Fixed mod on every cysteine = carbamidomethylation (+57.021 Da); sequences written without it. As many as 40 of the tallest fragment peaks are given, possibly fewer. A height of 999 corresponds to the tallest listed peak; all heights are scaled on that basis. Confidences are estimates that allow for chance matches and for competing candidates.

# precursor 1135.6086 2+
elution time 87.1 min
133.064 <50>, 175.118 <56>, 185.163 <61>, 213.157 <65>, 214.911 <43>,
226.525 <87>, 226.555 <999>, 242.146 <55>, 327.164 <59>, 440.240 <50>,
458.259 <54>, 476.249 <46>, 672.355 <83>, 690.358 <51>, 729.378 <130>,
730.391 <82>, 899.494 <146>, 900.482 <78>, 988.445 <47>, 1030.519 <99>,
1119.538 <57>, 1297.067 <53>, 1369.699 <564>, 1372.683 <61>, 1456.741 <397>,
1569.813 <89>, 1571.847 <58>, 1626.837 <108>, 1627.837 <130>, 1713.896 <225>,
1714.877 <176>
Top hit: IVSTGVSGLSPEIMGLGPVEATR
Probability: 99%
Chemical formula: C98H168N26O33S; Monoisotopic mass: 2269.1988 Da; Precursor mass error: +1.7 ppm; Bonds covered: 13 of 22; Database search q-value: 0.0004; Residues the ladder does not order: I1-V2, S3-G5, P11-I13, G15-L16, P18-V19, E20-T22
Interpreted peaks: 175.118 y1; 185.163 a2; 213.157 b2; 440.240 b5-H2O; 458.259 b5; 476.249 y4; 672.355 y6; 729.378 y7; 899.494 y9; 1030.519 y10; 1369.699 y13; 1456.741 y14; 1569.813 y15; 1626.837 y16; 1627.837 y16 M+1; 1713.896 y17

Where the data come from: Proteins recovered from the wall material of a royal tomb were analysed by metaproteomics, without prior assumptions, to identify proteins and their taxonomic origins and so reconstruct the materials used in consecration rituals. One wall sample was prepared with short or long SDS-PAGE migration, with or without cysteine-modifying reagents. Experimental condition: material: tomb wall material. Proteolysis: trypsin. The instrument was Orbitrap Exploris 480.